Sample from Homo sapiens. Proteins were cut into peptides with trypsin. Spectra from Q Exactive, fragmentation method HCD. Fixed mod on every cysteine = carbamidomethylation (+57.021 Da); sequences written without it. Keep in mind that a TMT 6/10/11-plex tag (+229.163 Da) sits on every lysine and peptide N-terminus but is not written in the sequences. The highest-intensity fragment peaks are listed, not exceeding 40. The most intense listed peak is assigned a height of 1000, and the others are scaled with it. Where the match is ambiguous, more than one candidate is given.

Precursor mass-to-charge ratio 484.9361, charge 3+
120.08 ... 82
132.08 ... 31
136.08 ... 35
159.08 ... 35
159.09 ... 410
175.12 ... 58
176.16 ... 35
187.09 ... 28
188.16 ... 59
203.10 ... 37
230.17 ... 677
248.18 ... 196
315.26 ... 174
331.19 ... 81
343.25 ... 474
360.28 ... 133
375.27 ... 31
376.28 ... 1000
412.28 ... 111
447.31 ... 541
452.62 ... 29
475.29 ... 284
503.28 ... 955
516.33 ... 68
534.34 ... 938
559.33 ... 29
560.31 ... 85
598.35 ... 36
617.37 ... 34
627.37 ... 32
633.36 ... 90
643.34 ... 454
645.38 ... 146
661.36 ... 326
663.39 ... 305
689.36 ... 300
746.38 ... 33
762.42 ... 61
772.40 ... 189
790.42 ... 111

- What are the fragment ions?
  {"y1": 376.28, "y2": 447.31, "y3": 534.34, "y4": 663.39, "b1": 343.25, "b2": 503.28, "b3": 689.36, "b4": 790.42, "y3-H2O": 516.33, "y4-H2O": 645.38, "b4-H2O": 772.40, "a1": 315.26, "a2": 475.29, "a3": 661.36, "a4": 762.42, "internal-SA": 159.08, "W immonium": 159.09, "cleaved tag": 230.17}

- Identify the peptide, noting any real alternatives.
  LCWTESAK (confidence 99%)

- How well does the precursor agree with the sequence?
  Error +1.1 ppm vs. calculated m/z 484.9356.

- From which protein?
  Amine oxidase [flavin-containing] B (MAOB, P27338), residues 155 to 162.

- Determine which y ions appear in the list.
  y1, y2, y3 and y4.

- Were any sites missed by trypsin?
  Zero.